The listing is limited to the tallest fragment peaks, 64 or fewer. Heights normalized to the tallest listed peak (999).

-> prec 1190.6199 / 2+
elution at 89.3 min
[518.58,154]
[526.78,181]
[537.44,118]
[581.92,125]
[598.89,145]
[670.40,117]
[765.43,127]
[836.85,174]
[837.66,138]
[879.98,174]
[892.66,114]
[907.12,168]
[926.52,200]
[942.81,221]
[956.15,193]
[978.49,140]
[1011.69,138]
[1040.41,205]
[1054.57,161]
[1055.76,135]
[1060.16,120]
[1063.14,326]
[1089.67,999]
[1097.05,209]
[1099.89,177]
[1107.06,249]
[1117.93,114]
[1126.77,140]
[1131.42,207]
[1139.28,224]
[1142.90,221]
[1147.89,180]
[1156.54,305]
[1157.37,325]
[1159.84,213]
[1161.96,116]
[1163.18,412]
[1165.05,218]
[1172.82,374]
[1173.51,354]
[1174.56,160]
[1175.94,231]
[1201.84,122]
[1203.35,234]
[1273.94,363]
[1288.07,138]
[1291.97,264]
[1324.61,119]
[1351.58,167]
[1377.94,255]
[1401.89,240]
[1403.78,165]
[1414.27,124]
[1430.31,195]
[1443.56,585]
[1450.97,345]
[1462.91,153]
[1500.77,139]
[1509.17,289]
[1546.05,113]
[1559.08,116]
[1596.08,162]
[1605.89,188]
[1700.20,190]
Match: VISSVISVSMSSNPPTLYELEK
Chance of being right: 0.90
Close rivals: none
Modifications: none
Monoisotopic mass: 2379.2243 Da
Error: +0.4 ppm
Explained intensity: 21%
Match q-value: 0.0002
From protein: Adhesion G protein-coupled receptor L4 (ADGRL4, Q9HBW9)
Protein's organism: Homo sapiens
Neutral mass: 2379.225 Da
Fragment matches: 1089.67 (y_9+), 1273.94 (b_13-H2O+ or y_11-NH3+), 1509.17 (y_13+), 1291.97 (b_13+), 1377.94 (y_12+), 1159.84 (b_12-H2O+), 1700.20 (b_17+), 1596.08 (y_14+), 518.58 (y_4+)

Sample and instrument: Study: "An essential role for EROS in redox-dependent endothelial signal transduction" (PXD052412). Sample origin: Homo sapiens. Sample conditions: strain: HUVEC; material: cells. The peptides come from proteins digested with trypsin. Spectra were recorded on LTQ Orbitrap Elite using CID fragmentation. Expect fragment mass errors of up to 0.5 m/z.